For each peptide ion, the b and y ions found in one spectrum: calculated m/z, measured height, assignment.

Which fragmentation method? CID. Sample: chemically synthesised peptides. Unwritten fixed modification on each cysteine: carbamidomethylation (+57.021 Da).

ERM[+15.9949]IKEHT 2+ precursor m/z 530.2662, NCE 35
<257.12, 70> (y2)
<286.15, 20> (b2)
<386.17, 50> (y3)
<402.21, 20> (b6++)
<433.19, 20> (b3)
<465.74, 220> (y7++)
<470.74, 999> (b7++)
<514.26, 20> (y4)
<546.27, 20> (b4)
<627.35, 10> (y5)
<674.37, 90> (b5)
<774.38, 20> (y6)
<803.41, 90> (b6)
<940.47, 10> (b7)

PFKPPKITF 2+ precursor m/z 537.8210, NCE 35
<166.09, 130> (y1)
<245.13, 220> (b2)
<267.13, 100> (y2)
<348.22, 30> (b6++)
<373.22, 200> (b3)
<380.22, 10> (y3)
<404.76, 80> (b7++)
<415.76, 100> (y7++)
<455.28, 649> (b8++)
<470.28, 30> (b4)
<489.29, 50> (y8++)
<508.31, 30> (y4)
<605.37, 60> (y5)
<695.42, 40> (b6)
<702.42, 999> (y6)
<808.51, 110> (b7)
<830.51, 230> (y7)
<909.56, 210> (b8)
<977.58, 40> (y8)

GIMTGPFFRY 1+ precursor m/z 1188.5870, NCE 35
<403.20, 30> (b4)
<485.25, 40> (y3)
<557.28, 20> (b6)
<632.32, 90> (y4)
<704.34, 20> (b7)
<729.37, 140> (y5)
<786.39, 360> (y6)
<851.41, 110> (b8)
<887.44, 150> (y7)
<1007.51, 999> (b9)
<1018.48, 100> (y8)
<1131.57, 20> (y9)

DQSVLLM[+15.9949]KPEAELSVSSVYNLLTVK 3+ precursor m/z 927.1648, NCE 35
<331.12, 10> (b3)
<347.23, 230> (y3)
<425.76, 10> (y7++)
<460.31, 90> (y4)
<543.28, 30> (b5)
<573.40, 40> (y5)
<579.30, 10> (b10++)
<611.86, 30> (y11++)
<614.82, 20> (b11++)
<655.37, 10> (y12++)
<656.36, 50> (b6)
<679.34, 50> (b12++)
<687.44, 160> (y6)
<735.88, 50> (b13++)
<776.44, 10> (y14++)
<779.40, 110> (b14++)
<803.40, 80> (b7)
<811.95, 60> (y15++)
<828.93, 70> (b15++)
<850.50, 579> (y7)
<872.45, 220> (b16++)
<876.47, 30> (y16++)
<915.96, 40> (b17++)
<931.49, 20> (b8)
<949.57, 160> (y8)
<965.50, 110> (b18++)
<989.05, 40> (y18++)
<1028.54, 30> (b9)
<1036.60, 180> (y9)
<1047.03, 140> (b19++)
<1062.57, 40> (y19++)
<1104.05, 50> (b20++)
<1119.11, 20> (y20++)
<1123.64, 370> (y10)
<1157.59, 20> (b10)
<1160.59, 320> (b21++)
<1175.65, 60> (y21++)
<1217.13, 999> (b22++)
<1222.70, 60> (y11)
<1225.18, 30> (y22++)
<1228.62, 30> (b11)
<1267.66, 170> (b23++)
<1268.70, 90> (y23++)
<1309.74, 70> (y12)
<1317.19, 130> (b24++)
<1357.67, 30> (b12)
<1470.75, 20> (b13)
<1656.85, 10> (b15)

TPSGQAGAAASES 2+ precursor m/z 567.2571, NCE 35
<199.11, 105> (b2)
<235.09, 105> (y2)
<286.14, 18> (b3)
<322.12, 333> (y3)
<343.16, 53> (b4)
<393.16, 368> (y4)
<464.20, 298> (y5)
<471.22, 386> (b5)
<535.24, 561> (y6)
<542.26, 245> (b6)
<592.26, 70> (y7)
<599.28, 35> (b7)
<663.29, 140> (y8)
<670.32, 526> (b8)
<741.35, 473> (b9)
<791.35, 70> (y9)
<812.39, 999> (b10)
<848.37, 70> (y10)
<899.42, 368> (b11)
<1028.46, 123> (b12)

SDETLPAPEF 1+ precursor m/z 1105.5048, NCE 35
<392.18, 290> (y3)
<463.22, 20> (y4)
<546.24, 50> (b5)
<560.27, 999> (y5)
<643.29, 10> (b6)
<673.36, 60> (y6)
<714.33, 250> (b7)
<774.40, 30> (y7)
<811.38, 20> (b8)
<903.45, 20> (y8)
<940.43, 170> (b9)

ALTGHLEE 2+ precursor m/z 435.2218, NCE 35
<148.06, 150> (y1)
<185.13, 280> (b2)
<277.10, 20> (y2)
<286.18, 60> (b3)
<343.20, 70> (b4)
<361.70, 20> (b7++)
<390.19, 20> (y3)
<399.70, 40> (y7++)
<480.26, 20> (b5)
<584.27, 100> (y5)
<593.34, 40> (b6)
<685.32, 999> (y6)
<722.38, 370> (b7)

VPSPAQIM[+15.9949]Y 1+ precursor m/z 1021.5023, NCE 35
<329.12, 20> (y2)
<442.20, 50> (y3)
<452.25, 60> (b5)
<570.26, 50> (y4)
<580.31, 250> (b6)
<641.30, 20> (y5)
<693.39, 629> (b7)
<738.35, 999> (y6)
<825.38, 270> (y7)
<840.43, 350> (b8)
<922.43, 230> (y8)

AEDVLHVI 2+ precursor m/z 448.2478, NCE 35
<132.10, 20> (y1)
<201.09, 370> (b2)
<231.17, 50> (y2)
<316.11, 170> (b3)
<368.23, 180> (y3)
<382.70, 100> (b7++)
<412.73, 20> (y7++)
<415.18, 160> (b4)
<481.31, 340> (y4)
<528.27, 60> (b5)
<580.38, 150> (y5)
<665.33, 90> (b6)
<695.41, 999> (y6)
<764.39, 160> (b7)
<824.45, 10> (y7)

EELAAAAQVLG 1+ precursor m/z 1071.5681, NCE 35
<585.29, 40> (b6)
<629.36, 20> (y7)
<656.33, 60> (b7)
<784.38, 130> (b8)
<813.48, 10> (y9)
<883.45, 779> (b9)
<996.54, 999> (b10)

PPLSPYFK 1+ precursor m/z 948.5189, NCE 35
<294.18, 100> (y2)
<308.20, 70> (b3)
<395.23, 350> (b4)
<457.24, 70> (y3)
<492.28, 30> (b5)
<554.30, 999> (y4)
<641.33, 380> (y5)
<655.34, 190> (b6)
<754.41, 250> (y6)
<802.41, 589> (b7)
<851.47, 599> (y7)